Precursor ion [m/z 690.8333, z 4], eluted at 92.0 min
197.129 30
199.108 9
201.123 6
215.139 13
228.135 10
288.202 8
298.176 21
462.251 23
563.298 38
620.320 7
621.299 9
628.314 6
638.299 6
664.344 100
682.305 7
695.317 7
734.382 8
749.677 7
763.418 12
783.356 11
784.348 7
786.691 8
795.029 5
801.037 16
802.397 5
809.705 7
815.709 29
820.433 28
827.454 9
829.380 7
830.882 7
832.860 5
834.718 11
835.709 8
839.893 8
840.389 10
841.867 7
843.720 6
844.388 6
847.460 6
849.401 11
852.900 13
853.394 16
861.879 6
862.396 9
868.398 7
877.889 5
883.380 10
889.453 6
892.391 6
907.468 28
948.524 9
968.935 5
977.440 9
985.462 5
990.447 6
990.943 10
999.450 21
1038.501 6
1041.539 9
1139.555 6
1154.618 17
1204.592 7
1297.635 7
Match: LTTPTYGDLNHLVSATMSGVTTC[Propionamide]LR, carrying a calcium ion in place of two protons (+37.947 Da) at an undetermined site [fairly confident]
Precursor neutral mass: 2759.304 Da
Fragment assignments:
197.129 30 b2-18
199.108 9 internal-TP
201.123 6 internal-VT
215.139 13 b2
228.135 10 internal-LN
288.202 8 y2
298.176 21 b3-18
462.251 23 y3
563.298 38 y4
620.320 7 unknown
621.299 9 unknown
628.314 6 unknown
638.299 6 unknown
664.344 100 y5
682.305 7 unknown
695.317 7 y19^3+
734.382 8 b7
749.677 7 y20^3+
763.418 12 y6
783.356 11 y21^3+
784.348 7 unknown
786.691 8 unknown
795.029 5 unknown
801.037 16 unknown
802.397 5 unknown
809.705 7 unknown
815.709 29 y22^3+
820.433 28 y7
827.454 9 unknown
829.380 7 unknown
830.882 7 unknown
832.860 5 unknown
834.718 11 unknown
835.709 8 unknown
839.893 8 unknown
840.389 10 unknown
841.867 7 unknown
843.720 6 unknown
844.388 6 unknown
847.460 6 unknown
849.401 11 y23^3+
852.900 13 b16-18^2+
853.394 16 b16-17^2+
861.879 6 unknown
862.396 9 unknown
868.398 7 unknown
877.889 5 unknown
883.380 10 unknown
889.453 6 y8-18
892.391 6 unknown
907.468 28 y8
948.524 9 unknown
968.935 5 unknown
977.440 9 unknown
985.462 5 unknown
990.447 6 b19-18^2+
990.943 10 b19-17^2+
999.450 21 b19^2+
1038.501 6 y9
1041.539 9 unknown
1139.555 6 y10
1154.618 17 unknown
1204.592 7 unknown
1297.635 7 y12

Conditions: Material from Homo sapiens was analysed. Conditions of this sample: material: anti-Flag immunoprecipitate from whole-cell lysate; extract: Flag affinity pull-down, SDS-PAGE gel bands. Proteins were subjected to digestion with trypsin. Recorded with HCD fragmentation (instrument: Q Exactive HF).